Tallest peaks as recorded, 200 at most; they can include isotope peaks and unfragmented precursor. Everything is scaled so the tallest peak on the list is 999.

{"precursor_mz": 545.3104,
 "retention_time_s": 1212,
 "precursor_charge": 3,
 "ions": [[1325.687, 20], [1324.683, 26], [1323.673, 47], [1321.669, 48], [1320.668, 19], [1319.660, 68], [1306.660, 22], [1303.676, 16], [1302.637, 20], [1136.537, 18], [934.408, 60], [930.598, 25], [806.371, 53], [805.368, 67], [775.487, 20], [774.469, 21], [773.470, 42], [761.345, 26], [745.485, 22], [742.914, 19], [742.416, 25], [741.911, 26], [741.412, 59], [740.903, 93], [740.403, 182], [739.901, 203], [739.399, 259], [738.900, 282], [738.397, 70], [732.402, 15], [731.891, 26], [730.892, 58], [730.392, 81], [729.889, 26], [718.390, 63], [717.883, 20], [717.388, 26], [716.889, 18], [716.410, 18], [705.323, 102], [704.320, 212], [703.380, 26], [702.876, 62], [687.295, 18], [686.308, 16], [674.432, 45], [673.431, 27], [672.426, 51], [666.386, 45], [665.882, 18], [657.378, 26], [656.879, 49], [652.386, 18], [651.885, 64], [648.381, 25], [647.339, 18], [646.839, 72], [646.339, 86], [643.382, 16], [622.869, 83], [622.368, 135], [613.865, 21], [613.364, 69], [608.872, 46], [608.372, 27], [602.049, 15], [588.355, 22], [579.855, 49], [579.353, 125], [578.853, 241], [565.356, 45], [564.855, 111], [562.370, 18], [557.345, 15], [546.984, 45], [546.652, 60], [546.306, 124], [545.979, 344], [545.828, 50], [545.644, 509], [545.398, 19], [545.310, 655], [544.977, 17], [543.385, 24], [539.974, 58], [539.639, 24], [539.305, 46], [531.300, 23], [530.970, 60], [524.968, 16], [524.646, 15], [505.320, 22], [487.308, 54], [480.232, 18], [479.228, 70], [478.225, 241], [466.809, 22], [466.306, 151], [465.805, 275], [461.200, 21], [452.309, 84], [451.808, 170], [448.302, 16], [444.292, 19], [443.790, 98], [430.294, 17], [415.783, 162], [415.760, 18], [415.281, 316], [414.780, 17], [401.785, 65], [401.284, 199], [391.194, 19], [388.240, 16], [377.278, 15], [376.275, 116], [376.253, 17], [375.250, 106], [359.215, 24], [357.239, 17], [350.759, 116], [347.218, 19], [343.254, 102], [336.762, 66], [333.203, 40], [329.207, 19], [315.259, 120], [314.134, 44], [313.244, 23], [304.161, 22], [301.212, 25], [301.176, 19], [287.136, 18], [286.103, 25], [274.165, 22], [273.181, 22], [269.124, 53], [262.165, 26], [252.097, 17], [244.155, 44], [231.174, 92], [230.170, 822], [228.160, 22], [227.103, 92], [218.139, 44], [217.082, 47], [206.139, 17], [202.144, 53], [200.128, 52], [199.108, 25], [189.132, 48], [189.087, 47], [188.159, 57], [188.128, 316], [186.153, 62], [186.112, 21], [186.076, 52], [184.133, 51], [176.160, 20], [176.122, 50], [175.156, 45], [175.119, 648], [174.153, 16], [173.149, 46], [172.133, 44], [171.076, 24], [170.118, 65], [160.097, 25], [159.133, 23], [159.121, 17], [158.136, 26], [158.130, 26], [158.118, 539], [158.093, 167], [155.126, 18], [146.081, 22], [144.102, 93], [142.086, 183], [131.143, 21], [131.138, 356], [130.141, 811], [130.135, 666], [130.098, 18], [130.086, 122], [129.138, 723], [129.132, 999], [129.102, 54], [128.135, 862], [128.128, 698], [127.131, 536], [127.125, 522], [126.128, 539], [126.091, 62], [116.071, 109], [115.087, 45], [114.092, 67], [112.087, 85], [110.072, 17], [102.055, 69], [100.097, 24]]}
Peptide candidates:
  [+229.1629]-IK[+229.1629]ETPESSER, very high
Modified residues: a TMT 6/10/11-plex tag on the N-terminus and a TMT 6/10/11-plex tag on K2
Mass error: +0.3 ppm
Explained intensity: 65%
Cleavages seen: 8 of 9
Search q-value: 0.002
Taxon: Mus musculus
Precursor neutral mass: 1632.909 Da
Annotated peaks:
Imm-E 102.055
Imm-R-NH3 112.087
tag reporter 126.128
tag reporter 127.125
tag reporter 127.131
tag reporter 128.128
tag reporter 128.135
tag reporter 129.132
tag reporter 129.138
tag reporter 130.135
tag reporter 130.141
tag reporter 131.138
tag reporter 131.143
y1-NH3+ 158.093
y1+ 175.119
y1+ 13C 176.122
cleaved tag 230.170
cleaved tag 13C 231.174
y2-NH3+ 287.136
y2+ 304.161
PES internal 314.134
a1+ 315.259
b1+ 343.254
b2++ 350.759
y3+ 391.194
b3++ 415.281
b3++ 13C 415.783
y4-NH3+ 461.200
b4++ 465.805
b4++ 13C 466.306
b4++ 13C2 466.809
y4+ 478.225
y4+ 13C 479.228
y4+ 13C2 480.232
b5-H2O++ 505.320
parent-H2O+++ 539.305
parent-H2O+++ 13C 539.639
parent+++ 545.310
parent+++ 13C 545.644
parent+++ 13C2 545.979
b6++ 578.853
b6++ 13C 579.353
b6++ 13C2 579.855
K[+229.1629]ET internal 588.355
b7-H2O++ 613.364
b7-H2O++ 13C 613.865
b7++ 622.368
b7++ 13C 622.869
y9++ 646.339
y9++ 13C 646.839
y9++ 13C2 647.339
b8-H2O++ 656.879
b8-H2O++ 13C 657.378
b8++ 665.882
y6-H2O+ 686.308
y6-NH3+ 687.295
y6+ 704.320
y6+ 13C 705.323
y7+ 805.368
y7+ 13C 806.371
b4+ 930.598
y8+ 934.408

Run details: Sample organism: Mus musculus. The sample: strain: C57BL/6 background; material: tibialis anterior muscle; health: mixed: healthy and Duchenne muscular dystrophy models; multiplexed genotypes: wild type, mdx, mdx52 (3 mice each); fraction: IEF fraction 71. Protease for the digest: trypsin. Instrument: Q Exactive; fragmentation: HCD.